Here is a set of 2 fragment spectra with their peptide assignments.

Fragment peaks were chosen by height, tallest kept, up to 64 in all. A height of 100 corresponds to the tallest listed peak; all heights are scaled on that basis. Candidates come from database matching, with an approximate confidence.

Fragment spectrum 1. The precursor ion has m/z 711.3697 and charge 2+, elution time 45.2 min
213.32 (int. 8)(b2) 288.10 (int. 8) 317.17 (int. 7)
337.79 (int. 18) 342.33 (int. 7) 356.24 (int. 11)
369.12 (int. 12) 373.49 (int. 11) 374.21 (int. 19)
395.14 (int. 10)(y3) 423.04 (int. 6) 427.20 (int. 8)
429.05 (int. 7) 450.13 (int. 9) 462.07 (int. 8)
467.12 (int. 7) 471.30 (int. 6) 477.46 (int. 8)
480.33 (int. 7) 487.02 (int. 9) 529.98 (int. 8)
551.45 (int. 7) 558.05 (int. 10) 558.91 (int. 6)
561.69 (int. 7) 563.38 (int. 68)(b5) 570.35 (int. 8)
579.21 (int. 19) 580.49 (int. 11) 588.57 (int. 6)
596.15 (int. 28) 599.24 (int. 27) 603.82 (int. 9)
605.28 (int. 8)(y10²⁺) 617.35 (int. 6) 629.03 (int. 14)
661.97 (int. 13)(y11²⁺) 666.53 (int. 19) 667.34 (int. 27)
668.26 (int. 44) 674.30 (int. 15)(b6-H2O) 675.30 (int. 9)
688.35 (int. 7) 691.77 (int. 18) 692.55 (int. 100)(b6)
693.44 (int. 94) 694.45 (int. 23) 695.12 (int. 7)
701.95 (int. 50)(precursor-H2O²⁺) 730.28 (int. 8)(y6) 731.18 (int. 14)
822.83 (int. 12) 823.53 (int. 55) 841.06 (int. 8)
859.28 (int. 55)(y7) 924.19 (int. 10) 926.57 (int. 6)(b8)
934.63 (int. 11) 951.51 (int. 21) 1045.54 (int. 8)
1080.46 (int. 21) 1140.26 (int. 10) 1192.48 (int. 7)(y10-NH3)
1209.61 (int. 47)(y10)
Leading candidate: VLHGRESFTGYR
Chance of being right: 99%
Could also be: n/a
Calculated mass: 1420.7211 Da | Precursor mass error: +2.6 ppm | Matched intensity: 34% | Bonds covered: 6 of 11 | Observed mass: 1420.725 Da

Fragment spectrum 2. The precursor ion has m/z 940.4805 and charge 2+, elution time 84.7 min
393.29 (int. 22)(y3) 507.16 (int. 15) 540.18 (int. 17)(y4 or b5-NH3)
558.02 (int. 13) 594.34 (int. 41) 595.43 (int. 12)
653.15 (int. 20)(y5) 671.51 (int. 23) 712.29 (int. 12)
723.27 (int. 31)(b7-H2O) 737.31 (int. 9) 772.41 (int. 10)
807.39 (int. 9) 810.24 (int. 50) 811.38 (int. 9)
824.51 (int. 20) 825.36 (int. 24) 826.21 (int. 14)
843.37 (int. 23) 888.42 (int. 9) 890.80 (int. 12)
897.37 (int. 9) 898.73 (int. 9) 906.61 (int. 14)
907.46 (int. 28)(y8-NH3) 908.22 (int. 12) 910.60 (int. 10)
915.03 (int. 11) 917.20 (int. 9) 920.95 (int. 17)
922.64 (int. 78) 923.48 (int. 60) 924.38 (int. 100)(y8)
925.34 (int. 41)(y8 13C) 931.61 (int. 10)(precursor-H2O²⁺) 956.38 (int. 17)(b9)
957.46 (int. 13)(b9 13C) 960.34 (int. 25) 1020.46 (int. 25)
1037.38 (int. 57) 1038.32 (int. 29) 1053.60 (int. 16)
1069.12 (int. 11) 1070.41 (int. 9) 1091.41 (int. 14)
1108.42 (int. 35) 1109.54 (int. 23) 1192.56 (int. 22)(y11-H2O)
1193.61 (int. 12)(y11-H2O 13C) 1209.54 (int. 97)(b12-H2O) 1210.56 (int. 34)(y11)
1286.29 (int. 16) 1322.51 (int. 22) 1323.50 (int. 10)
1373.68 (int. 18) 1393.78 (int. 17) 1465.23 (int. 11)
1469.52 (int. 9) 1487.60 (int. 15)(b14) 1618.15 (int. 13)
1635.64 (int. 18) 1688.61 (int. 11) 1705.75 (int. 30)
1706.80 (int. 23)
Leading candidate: SQVEILASQLTGLM[+15.9949]DMK
Chance of being right: 85%
Could also be: SQVEILASQLTGLMDM[+15.9949]K (10%)
Calculated mass: 1878.9431 Da | Precursor mass error: +1.8 ppm | Matched intensity: 33% | Bonds covered: 4 of 16 | Observed mass: 1878.946 Da

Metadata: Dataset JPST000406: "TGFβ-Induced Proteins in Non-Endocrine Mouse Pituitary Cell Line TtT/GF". In terms of species, the sample is from Mus musculus. Digestion of the proteins employed trypsin. Note that the instrument was LTQ Orbitrap. MS2 resolution: low (0.5 m/z tolerance).